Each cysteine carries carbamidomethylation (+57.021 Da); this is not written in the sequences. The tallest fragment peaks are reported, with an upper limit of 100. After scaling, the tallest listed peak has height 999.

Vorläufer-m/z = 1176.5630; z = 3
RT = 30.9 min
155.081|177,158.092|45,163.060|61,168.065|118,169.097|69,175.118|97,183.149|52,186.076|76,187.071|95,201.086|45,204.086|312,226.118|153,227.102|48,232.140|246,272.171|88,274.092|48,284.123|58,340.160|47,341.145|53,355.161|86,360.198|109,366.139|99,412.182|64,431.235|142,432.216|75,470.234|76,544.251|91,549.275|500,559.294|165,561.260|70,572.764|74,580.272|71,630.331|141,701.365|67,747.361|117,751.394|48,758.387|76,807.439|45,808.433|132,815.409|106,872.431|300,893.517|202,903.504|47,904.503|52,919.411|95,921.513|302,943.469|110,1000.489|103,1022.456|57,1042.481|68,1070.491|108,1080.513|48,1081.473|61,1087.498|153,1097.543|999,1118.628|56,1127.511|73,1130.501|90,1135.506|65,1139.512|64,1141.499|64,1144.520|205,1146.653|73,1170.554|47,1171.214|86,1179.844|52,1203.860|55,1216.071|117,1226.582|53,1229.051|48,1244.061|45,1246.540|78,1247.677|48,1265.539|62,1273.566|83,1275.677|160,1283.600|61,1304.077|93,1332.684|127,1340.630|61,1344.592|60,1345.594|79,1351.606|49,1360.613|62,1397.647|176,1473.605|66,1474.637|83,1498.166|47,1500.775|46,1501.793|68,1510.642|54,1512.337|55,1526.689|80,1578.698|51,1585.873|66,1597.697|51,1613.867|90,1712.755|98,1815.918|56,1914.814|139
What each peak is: 175.118: y1 +R, 232.140: y2 +G, 360.198: y4 +GA, 431.235: y5 +A, 559.294: y7 +GA, 630.331: y8 +A, 701.365: y9 +A, 758.387: y10 +G, 815.409: y11 +G, 872.431: y12 +G, 943.469: y13 +A, 1000.489: y14 +G, 1097.543: y15 +P, 549.275: y15(2+), 1226.582: y16 +E, 1283.600: y17 +G, 1340.630: y18 +G, 1397.647: y19 +G, 1526.689: y20 +E, 1712.755: y22 +GE, 1914.814: y24 +SD, 1304.077: y32(2+), 470.234: b4, 808.433: b7 +PLQ, 921.513: b8 +L, 1275.677: b12, 1332.684: b13 +G, 1500.775: b15 +PA, 1613.867: b16 +I, 807.439: b16(2+), 1815.918: b18 +SD, 1216.071: b25(2+), 158.092: y1-NH3, 1080.513: y15-NH3, 903.504: b8-H2O, 893.517: a8, 1247.677: a12, 1585.873: a16, 1170.554: p-H2O(3+), 155.081: int. PG, 169.097: int. PA, 187.071: int. EG, 201.086: int. AE, 226.118: int. PGA, 227.102: int. EP, 284.123: int. EGP, 340.160: int. PGAGG, 341.145: int. GGEP, 355.161: int. PGAE, 412.182: int. PGAEG, 904.503: b8-H2O isotope
Top hit: ESPRPLQLPGAEGPAISDGEEGGGEPGAGGGAAGAAGAGR
Est. probability: 0.99
Theoretical neutral mass: 3526.6673 Da
Precursor mass error: -0.0 ppm
Matched intensity: 63%
Backbone bonds with an ion: 26 of 39
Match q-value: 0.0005
Precursor neutral mass: 3526.667 Da
Residues whose order the peaks leave open: E1-R4, P5-Q7, P9-E12, P14-A15, S17-D18, G19-E20, G34-A35, G37-A38

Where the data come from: Protease for the digest: trypsin. The technique used to fragment the peptides was HCD.